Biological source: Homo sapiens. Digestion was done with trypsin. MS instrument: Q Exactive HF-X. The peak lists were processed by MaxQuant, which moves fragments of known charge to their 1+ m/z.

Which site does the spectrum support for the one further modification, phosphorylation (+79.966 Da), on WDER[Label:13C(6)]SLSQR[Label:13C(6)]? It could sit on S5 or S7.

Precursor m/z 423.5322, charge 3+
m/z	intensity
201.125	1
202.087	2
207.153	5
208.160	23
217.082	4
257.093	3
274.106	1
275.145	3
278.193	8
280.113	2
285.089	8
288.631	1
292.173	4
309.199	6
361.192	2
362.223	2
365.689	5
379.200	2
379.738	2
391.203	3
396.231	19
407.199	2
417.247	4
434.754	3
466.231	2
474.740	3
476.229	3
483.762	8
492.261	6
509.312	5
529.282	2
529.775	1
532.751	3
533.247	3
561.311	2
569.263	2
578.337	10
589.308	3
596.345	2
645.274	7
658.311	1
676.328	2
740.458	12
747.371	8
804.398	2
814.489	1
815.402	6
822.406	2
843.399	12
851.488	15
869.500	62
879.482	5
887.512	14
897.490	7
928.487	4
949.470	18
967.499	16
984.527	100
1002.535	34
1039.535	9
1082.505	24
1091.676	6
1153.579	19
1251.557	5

The site is S5, that is, WDER[Label:13C(6)]S[Phospho]LSQR[Label:13C(6)]. Placement on S5 fits y3 at 396.231 and y4 at 509.312; placement on S7 does not.

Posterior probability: 0.99
What each peak is:
201.125  int(LS)
288.631  b4-NH3++
292.173  y2-NH3
309.199  y2
379.200  y3-NH3
396.231  y3
407.199  int(DER[Label:13C(6)])
509.312  y4
532.751  y8-H2O++
533.247  y8-NH3++
578.337  y5-H3PO4
658.311  y5-H2O
740.458  y6-H3PO4
869.500  y7-H3PO4
949.470  y7-H2O
984.527  y8-H3PO4
1082.505  y8